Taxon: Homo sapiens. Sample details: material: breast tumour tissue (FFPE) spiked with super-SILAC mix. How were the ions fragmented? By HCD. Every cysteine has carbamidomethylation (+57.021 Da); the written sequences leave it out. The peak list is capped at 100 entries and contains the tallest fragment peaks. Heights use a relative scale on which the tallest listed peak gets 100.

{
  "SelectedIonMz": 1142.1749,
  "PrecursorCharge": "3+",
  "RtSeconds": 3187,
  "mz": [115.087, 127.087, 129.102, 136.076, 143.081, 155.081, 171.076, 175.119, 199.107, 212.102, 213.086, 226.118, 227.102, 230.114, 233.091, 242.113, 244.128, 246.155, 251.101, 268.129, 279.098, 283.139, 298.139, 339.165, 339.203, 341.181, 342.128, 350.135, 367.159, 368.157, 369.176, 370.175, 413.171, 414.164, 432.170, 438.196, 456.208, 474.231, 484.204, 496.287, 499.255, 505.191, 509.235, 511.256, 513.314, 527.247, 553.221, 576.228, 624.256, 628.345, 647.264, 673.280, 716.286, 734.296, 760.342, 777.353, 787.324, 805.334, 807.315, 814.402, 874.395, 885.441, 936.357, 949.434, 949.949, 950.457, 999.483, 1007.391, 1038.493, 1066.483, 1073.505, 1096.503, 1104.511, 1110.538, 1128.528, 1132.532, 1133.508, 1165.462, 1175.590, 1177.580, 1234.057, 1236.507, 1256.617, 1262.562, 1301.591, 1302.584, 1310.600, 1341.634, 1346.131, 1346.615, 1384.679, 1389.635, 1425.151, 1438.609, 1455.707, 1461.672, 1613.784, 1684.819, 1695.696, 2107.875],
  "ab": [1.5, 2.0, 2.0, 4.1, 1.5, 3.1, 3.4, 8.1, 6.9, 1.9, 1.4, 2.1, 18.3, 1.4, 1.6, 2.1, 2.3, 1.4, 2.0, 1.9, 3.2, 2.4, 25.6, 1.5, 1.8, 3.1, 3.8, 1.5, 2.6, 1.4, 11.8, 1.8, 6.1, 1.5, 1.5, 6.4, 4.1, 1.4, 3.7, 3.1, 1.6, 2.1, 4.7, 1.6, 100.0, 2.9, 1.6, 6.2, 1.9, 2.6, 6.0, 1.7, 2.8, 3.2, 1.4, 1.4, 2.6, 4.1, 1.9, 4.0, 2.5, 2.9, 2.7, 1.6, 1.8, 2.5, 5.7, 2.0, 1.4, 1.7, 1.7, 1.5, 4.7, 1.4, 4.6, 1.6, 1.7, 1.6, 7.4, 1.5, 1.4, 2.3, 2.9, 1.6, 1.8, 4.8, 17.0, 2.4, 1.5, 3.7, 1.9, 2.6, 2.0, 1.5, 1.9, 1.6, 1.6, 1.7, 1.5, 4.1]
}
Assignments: 175.119 y1 +R; 246.155 y2 +A; 513.314 y5 +PGL; 628.345 y6 +D; 814.402 y8 +GE; 885.441 y9 +A; 999.483 y10 +N; 1128.528 y11 +E; 1256.617 y12 +K; 1384.679 y13 +Q; 1455.707 y14 +A; 1613.784 y16 +SA; 1684.819 y17 +A; 1104.511 y21^2; 1310.600 y26^2; 1389.635 y28^2 +SA; 1425.151 y29^2 +A; 279.098 b2 +YD; 505.191 b4 +PE; 576.228 b5 +A; 647.264 b6 +A; 734.296 b7 +S; 805.334 b8 +A; 496.287 y5-NH3; 1301.591 y26-H2O^2; 716.286 b7-H2O; 787.324 b8-H2O; 251.101 a2; 115.087 internal-AA-CO; 127.087 internal-PG-CO; 143.081 internal-AA; 155.081 internal-PG; 199.107 internal-PE-CO; 212.102 internal-NP; 213.086 internal-DP; 226.118 internal-APG; 227.102 internal-PE; 230.114 internal-AAS; 242.113 internal-PGS; 298.139 internal-PEA; 339.203 internal-PGLA; 342.128 internal-DPE; 369.176 internal-PEAA; 456.208 internal-PEAAS; 527.247 internal-PEAASA; 136.076 imm. Y
Candidate: YDPEAASAPGSGNPCHEASAAQKENAGEDPGLAR
Conf.: near certain, 99%
Lower-ranked matches: -
Modifications: only the fixed ones | Molecular formula: C140H214N44O55S | Calculated monoisotopic mass: 3423.5022 Da | Mass error: +0.2 ppm | Protein's organism: Homo sapiens | Precursor neutral mass: 3423.503 Da | Order taken from the database: Y1-D2, P3-E4, P9-N13, P14-E17, S19-A20, G27-E28, P30-L32